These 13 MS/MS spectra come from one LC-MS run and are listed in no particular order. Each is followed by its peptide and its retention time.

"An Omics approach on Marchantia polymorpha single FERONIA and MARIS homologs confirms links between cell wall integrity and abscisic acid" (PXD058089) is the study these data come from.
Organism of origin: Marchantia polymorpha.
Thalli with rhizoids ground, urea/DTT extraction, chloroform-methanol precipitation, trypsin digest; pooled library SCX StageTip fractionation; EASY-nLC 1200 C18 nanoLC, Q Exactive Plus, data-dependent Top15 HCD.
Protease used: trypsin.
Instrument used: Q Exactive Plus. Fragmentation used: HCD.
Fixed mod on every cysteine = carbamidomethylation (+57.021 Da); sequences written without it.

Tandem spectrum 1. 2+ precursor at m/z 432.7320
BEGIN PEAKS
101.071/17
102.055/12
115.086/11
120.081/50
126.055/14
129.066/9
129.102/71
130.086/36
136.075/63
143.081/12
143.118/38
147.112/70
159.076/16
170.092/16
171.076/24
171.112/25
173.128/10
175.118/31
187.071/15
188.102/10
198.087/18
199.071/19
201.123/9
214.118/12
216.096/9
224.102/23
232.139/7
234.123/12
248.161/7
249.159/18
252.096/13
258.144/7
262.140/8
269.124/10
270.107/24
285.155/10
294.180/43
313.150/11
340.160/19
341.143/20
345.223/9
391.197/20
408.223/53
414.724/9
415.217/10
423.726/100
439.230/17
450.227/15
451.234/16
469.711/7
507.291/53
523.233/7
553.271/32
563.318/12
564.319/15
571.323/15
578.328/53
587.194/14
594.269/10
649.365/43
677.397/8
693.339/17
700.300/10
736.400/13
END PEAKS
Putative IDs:
#1 QSAAVNFK (99%)
Identified fragments:
ion	m/z
y1	147.112
y2	294.180
y3	408.223
y4	507.291
y5	578.328
y6	649.365
y7	736.400
b2	216.096
y1-H2O	129.102
y1-NH3	130.086
y3-NH3	391.197
b2-H2O	198.087
b2-NH3	199.071
b3-H2O	269.124
b3-NH3	270.107
b4-H2O	340.160
b4-NH3	341.143
b5-H2O	439.230
b6-H2O	553.271
a1	101.071
a2	188.102
parent-H2O^2	423.726
int. AA-CO	115.086
int. AA	143.081
int. AV-CO	143.118
int. SA	159.076
int. AV	171.112
int. VN	214.118
int. AVN	285.155
Imm-F	120.081
Recorded at 26.6 min

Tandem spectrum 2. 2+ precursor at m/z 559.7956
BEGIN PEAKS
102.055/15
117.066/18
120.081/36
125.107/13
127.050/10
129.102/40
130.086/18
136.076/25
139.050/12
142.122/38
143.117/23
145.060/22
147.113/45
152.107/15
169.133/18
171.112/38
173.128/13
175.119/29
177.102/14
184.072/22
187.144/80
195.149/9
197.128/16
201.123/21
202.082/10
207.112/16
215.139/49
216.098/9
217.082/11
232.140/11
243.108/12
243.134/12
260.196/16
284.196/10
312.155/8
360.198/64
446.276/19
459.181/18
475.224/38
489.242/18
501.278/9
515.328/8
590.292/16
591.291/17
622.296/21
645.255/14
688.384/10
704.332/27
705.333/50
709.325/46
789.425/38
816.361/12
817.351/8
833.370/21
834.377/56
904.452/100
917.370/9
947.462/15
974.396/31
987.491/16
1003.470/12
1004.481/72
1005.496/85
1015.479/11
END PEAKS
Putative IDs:
#1 LTDTNQWIK (99%)
Identified fragments:
ion	m/z
y1	147.113
y2	260.196
y3	446.276
y6	789.425
y7	904.452
y8	1005.496
b2	215.139
y1-H2O	129.102
y1-NH3	130.086
y8-H2O	987.491
b2-H2O	197.128
b3-H2O	312.155
a2	187.144
int. DTNQ	459.181
Recorded at 54.3 min

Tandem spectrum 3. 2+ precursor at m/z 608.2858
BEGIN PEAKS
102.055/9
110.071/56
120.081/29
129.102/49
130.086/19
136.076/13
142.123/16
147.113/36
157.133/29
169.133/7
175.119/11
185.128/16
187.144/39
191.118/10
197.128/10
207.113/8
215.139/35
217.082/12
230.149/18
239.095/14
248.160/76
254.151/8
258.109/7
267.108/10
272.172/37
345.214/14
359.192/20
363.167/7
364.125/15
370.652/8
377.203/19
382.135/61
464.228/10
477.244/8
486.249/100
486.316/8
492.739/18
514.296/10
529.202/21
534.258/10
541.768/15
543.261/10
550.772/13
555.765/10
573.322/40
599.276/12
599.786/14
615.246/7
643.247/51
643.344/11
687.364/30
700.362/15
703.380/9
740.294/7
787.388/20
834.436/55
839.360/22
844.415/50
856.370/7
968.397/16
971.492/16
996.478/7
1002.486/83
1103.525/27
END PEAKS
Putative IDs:
#1 DEHFNPVETK (99%)
Identified fragments:
ion	m/z
y1	147.113
y2	248.160
y3	377.203
y5	573.322
y6	687.364
y7	834.436
y8	971.492
y8^2	486.249
y9^2	550.772
b3	382.135
b4	529.202
b5	643.247
b6	740.294
b6^2	370.652
b7	839.360
b8	968.397
y1-H2O	129.102
y1-NH3	130.086
y2-H2O	230.149
y3-H2O	359.192
y8-H2O^2	477.244
y9-H2O^2	541.768
b3-H2O	364.125
a2	217.082
a5	615.246
parent-H2O^2	599.276
int. PV-CO	169.133
int. PV	197.128
int. EH	267.108
Imm-E	102.055
Imm-H	110.071
Imm-F	120.081
Probably co-isolated: ITGTGSGELEPR (2+, m/z 608.81): y1 175.119, b2 215.139, y2 272.172, y4 514.296, y6 700.362, y7 787.388, y8 844.415, y10 1002.486, y11 1103.525
Recorded at 35.0 min

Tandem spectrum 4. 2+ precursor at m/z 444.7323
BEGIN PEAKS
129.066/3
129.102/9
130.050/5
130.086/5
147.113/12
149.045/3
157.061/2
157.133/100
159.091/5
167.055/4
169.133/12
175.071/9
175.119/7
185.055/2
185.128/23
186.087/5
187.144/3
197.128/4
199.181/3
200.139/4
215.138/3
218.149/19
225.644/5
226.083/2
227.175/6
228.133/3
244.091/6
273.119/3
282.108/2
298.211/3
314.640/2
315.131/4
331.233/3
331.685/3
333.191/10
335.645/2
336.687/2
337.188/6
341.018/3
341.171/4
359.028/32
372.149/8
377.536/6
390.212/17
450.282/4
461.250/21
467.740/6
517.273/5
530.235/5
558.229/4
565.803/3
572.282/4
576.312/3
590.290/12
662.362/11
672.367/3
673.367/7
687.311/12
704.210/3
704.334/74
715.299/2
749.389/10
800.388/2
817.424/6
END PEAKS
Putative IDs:
#1 ALNEAGWK (99%)
Identified fragments:
ion	m/z
y1	147.113
y2	333.191
y3	390.212
y4	461.250
y5	590.290
y6	704.334
y7	817.424
b2	185.128
y1-H2O	129.102
y1-NH3	130.086
y5-H2O	572.282
y6-NH3	687.311
y7-NH3	800.388
a2	157.133
int. AG	129.066
int. LN-CO	200.139
int. NE-H2O	226.083
int. LN	228.133
int. NE	244.091
int. NEA	315.131
int. NEAG	372.149
Imm-W	159.091
Recorded at 36.5 min

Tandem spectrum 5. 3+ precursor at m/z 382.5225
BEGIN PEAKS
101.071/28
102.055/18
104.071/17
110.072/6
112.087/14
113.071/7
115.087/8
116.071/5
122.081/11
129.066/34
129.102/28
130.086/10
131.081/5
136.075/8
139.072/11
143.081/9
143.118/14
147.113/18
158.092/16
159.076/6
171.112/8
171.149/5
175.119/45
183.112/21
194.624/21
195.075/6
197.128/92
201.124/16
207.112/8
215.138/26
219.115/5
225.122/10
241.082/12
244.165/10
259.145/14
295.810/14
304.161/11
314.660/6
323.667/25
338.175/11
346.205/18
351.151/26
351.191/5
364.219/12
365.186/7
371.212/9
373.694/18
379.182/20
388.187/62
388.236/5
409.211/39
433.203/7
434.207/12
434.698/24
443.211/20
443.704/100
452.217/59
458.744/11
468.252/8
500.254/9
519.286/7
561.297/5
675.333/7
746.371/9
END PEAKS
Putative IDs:
#1 EIQEEEGRR (99%)
Identified fragments:
ion	m/z
y1	175.119
y3^2	194.624
y4^2	259.145
y5^2	323.667
y6^2	388.187
y7^2	452.217
y1-NH3	158.092
y3-NH3	371.212
y4-NH3	500.254
y5-H2O^2	314.660
y6-H2O^2	379.182
y7-H2O^2	443.211
y7-NH3^2	443.704
b2-H2O	225.122
a1	102.055
a2	215.138
Imm-Q	101.071
Imm-R-NH3	112.087
Recorded at 10.0 min

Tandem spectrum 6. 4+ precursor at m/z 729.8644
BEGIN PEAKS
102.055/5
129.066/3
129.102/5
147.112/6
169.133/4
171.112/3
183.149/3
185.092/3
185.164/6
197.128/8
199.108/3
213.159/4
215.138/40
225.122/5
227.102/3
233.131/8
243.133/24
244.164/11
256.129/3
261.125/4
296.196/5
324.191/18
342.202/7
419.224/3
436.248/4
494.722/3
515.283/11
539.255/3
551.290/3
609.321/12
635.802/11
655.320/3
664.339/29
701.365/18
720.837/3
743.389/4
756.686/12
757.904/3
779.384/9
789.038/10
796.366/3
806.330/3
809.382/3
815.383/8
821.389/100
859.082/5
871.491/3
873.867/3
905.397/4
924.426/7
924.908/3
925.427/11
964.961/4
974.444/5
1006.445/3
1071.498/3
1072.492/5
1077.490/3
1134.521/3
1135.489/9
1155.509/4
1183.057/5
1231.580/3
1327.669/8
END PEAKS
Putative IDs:
#1 EIVLPPHEEESVTEPETEKEVPSSPK (99%)
Identified fragments:
ion	m/z
y1	147.112
y2	244.164
y5	515.283
y7	743.389
y8	871.491
y8^2	436.248
y10^2	551.290
y12	1327.669
y12^2	664.339
y14^2	779.384
y20^2	1134.521
y20^3	756.686
y21^2	1183.057
y21^3	789.038
y22^2	1231.580
y22^3	821.389
y23^3	859.082
b2	243.133
b3	342.202
y1-H2O	129.102
b2-H2O	225.122
b3-H2O	324.191
a1	102.055
a2	215.138
int. VP-CO	169.133
int. PS	185.092
int. IV-CO	185.164
int. VP	197.128
int. EP-CO	199.108
int. IV	213.159
int. EP	227.102
Recorded at 65.4 min

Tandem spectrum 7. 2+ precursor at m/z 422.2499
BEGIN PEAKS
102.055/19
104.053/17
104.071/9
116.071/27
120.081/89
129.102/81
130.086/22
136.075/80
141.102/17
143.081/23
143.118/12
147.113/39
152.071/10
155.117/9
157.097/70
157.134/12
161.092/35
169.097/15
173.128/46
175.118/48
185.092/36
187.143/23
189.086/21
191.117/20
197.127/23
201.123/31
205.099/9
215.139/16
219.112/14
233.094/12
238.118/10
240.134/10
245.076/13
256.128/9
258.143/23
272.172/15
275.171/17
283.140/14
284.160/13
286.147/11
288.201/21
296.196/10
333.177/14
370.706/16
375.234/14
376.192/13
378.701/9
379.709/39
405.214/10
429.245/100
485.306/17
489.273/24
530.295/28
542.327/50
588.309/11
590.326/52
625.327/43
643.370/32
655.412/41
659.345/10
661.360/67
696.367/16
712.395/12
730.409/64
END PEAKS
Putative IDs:
#1 LSLTPGQK (98%)
Identified fragments:
ion	m/z
y1	147.113
y2	275.171
y4	429.245
y5	530.295
y6	643.370
y7	730.409
b2	201.123
y1-H2O	129.102
y1-NH3	130.086
y2-NH3	258.143
y7-H2O	712.395
b3-H2O	296.196
a2	173.128
int. TPG-H2O	238.118
int. TPG	256.128
int. PGQ	283.140
Recorded at 35.2 min

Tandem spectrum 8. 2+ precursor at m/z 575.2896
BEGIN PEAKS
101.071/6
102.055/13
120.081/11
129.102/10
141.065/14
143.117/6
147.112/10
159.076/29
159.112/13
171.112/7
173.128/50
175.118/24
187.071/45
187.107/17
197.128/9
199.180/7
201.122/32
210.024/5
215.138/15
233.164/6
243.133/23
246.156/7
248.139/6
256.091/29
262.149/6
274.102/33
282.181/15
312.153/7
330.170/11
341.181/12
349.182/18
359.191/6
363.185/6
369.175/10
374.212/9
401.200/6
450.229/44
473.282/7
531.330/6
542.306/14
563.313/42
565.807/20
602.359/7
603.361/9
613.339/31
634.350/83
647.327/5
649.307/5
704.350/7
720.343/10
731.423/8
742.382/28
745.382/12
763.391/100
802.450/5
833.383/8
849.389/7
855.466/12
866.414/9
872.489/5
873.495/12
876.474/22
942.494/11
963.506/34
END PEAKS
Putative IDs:
#1 GESLEALTSSR (99%)
Identified fragments:
ion	m/z
y1	175.118
y2	262.149
y3	349.182
y4	450.229
y5	563.313
y6	634.350
y7	763.391
y8	876.474
y9	963.506
b2	187.071
b3	274.102
y7-H2O	745.382
b3-H2O	256.091
b4-H2O	369.175
a2	159.076
int. SL-CO	173.128
int. LT-H2O	197.128
int. SL	201.122
int. LT	215.138
int. LE	243.133
int. SLEA	401.200
Imm-E	102.055
Recorded at 53.5 min

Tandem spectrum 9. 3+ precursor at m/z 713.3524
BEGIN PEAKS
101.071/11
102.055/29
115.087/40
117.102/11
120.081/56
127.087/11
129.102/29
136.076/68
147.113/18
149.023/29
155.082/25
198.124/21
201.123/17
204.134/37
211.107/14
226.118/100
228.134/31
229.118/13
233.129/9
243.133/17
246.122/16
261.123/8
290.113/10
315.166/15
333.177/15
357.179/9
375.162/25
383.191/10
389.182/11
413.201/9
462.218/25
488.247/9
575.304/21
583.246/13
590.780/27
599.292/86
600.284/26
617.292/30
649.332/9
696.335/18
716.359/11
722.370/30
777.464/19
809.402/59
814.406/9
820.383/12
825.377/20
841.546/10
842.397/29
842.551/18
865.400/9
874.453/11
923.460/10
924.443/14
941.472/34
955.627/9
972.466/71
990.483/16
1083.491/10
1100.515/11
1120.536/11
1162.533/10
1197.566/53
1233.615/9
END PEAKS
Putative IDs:
#1 GPAPYNLEVPQYSFLEEGK (99%)
Identified fragments:
ion	m/z
y1	147.113
y2	204.134
y3	333.177
y4	462.218
y5	575.304
y6	722.370
y7	809.402
y8	972.466
y9	1100.515
y10	1197.566
y10^2	599.292
b2	155.082
b3	226.118
b8	842.397
b9	941.472
y1-H2O	129.102
y3-H2O	315.166
y9-NH3	1083.491
y10-NH3^2	590.780
b6-NH3	583.246
b7-NH3	696.335
b8-NH3	825.377
b9-H2O	923.460
b9-NH3	924.443
a2	127.087
a3	198.124
a8	814.406
int. EV-CO	201.123
int. EV-H2O	211.107
int. NL	228.134
int. EV	229.118
int. PY-CO	233.129
int. LE	243.133
int. PY	261.123
int. NLE	357.179
int. PQY	389.182
int. PYNL	488.247
int. PYNLE	617.292
int. PYNLEV	716.359
Imm-Q	101.071
Imm-E	102.055
Imm-F	120.081
Imm-Y	136.076
Recorded at 87.0 min

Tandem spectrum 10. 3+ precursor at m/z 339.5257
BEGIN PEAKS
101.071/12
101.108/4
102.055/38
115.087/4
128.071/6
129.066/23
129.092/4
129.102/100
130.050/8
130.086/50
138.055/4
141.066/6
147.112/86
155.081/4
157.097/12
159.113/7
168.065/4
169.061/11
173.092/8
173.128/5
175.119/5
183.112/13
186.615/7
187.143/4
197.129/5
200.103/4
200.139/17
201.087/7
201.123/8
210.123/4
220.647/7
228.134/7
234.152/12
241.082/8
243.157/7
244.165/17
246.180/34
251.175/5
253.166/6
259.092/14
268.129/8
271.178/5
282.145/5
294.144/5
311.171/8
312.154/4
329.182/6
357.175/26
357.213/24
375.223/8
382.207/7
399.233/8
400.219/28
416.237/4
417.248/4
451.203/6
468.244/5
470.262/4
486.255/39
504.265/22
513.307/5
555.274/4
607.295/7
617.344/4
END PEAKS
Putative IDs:
#1 AKAEIEEVK (99%)
Identified fragments:
ion	m/z
y1	147.112
y2	246.180
y3	375.223
y4	504.265
y5	617.344
b2	200.139
b3	271.178
b4	400.219
b5	513.307
y1-H2O	129.102
y1-NH3	130.086
y3-H2O	357.213
y4-H2O	486.255
b2-NH3	183.112
b3-H2O	253.166
b4-H2O	382.207
int. AE-CO	173.092
int. AE	201.087
int. EE-H2O	241.082
int. EE	259.092
int. KAE-H2O	311.171
int. KAE	329.182
Imm-K	101.108
Imm-E	102.055
Recorded at 17.7 min

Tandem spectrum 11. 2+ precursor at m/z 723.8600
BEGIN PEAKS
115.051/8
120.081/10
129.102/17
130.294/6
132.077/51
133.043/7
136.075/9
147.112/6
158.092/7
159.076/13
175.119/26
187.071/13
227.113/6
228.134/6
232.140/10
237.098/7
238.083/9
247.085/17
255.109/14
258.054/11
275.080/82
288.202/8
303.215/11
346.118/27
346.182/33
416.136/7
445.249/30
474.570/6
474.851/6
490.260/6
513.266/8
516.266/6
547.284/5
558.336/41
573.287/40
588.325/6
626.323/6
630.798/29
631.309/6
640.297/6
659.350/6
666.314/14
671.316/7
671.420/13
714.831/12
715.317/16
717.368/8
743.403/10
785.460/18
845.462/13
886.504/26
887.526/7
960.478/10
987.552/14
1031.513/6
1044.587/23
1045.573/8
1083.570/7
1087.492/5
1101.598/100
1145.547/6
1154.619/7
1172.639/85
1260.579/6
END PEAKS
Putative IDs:
#1 NCAGGTTNILVNGR (99%)
Identified fragments:
ion	m/z
y1	175.119
y2	232.140
y3	346.182
y4	445.249
y5	558.336
y6	671.420
y7	785.460
y8	886.504
y9	987.552
y10	1044.587
y11	1101.598
y12	1172.639
b2	275.080
b3	346.118
y1-NH3	158.092
y11-H2O	1083.570
y12-H2O	1154.619
b2-NH3	258.054
a2	247.085
int. GG	115.051
int. GT	159.076
int. NI	228.134
Imm-C(cam)	133.043
Recorded at 47.0 min

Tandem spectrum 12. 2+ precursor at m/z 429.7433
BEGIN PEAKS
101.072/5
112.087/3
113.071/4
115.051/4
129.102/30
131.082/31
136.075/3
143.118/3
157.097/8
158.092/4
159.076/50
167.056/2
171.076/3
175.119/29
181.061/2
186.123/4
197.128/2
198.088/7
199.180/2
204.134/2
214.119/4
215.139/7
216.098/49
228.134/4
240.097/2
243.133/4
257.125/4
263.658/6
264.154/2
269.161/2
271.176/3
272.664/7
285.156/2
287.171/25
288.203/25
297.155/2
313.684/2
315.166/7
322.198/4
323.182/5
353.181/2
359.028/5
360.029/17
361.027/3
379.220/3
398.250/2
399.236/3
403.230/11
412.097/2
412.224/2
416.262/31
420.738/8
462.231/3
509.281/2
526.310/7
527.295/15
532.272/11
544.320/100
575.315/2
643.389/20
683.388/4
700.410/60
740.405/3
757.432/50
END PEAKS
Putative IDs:
#1 TGGVQQLR (99%)
Identified fragments:
ion	m/z
y1	175.119
y2	288.203
y3	416.262
y4	544.320
y4^2	272.664
y5	643.389
y5^2	322.198
y6	700.410
y7	757.432
y7^2	379.220
b2	159.076
b3	216.098
b4	315.166
y1-NH3	158.092
y2-NH3	271.176
y3-H2O	398.250
y3-NH3	399.236
y4-H2O	526.310
y4-NH3	527.295
y5-NH3^2	313.684
y6-NH3	683.388
y7-NH3	740.405
b3-H2O	198.088
b4-H2O	297.155
a2	131.082
a4	287.171
parent-H2O^2	420.738
int. GG	115.051
int. GV-CO	129.102
int. GV	157.097
int. GGV	214.119
int. VQ	228.134
int. QQ	257.125
int. GVQ	285.156
Imm-Q	101.072
Imm-R-NH3	112.087
Recorded at 19.5 min

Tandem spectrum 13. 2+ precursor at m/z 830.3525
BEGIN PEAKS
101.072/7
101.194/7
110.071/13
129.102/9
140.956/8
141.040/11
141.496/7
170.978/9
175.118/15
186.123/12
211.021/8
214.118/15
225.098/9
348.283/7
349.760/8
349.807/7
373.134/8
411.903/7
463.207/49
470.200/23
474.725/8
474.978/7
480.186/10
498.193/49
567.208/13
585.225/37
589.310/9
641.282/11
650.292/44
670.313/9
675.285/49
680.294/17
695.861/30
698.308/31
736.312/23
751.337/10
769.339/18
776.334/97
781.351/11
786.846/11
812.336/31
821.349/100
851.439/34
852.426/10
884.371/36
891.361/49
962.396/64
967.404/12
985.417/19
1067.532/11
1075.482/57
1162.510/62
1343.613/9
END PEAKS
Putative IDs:
#1 STGDHSLADTPDCQR (99%)
Identified fragments:
ion	m/z
y1	175.118
y3	463.207
y5	675.285
y6	776.334
y7	891.361
y8	962.396
y9	1075.482
y10	1162.510
y11^2	650.292
y13^2	736.312
b5	498.193
b6	585.225
b7	698.308
b8	769.339
b9	884.371
b10	985.417
y11-H2O^2	641.282
b5-H2O	480.186
b6-H2O	567.208
b7-H2O	680.294
b8-H2O	751.337
b10-H2O	967.404
a5	470.200
a7	670.313
parent-H2O^2	821.349
int. HS	225.098
Imm-Q	101.072
Imm-H	110.071
Recorded at 26.2 min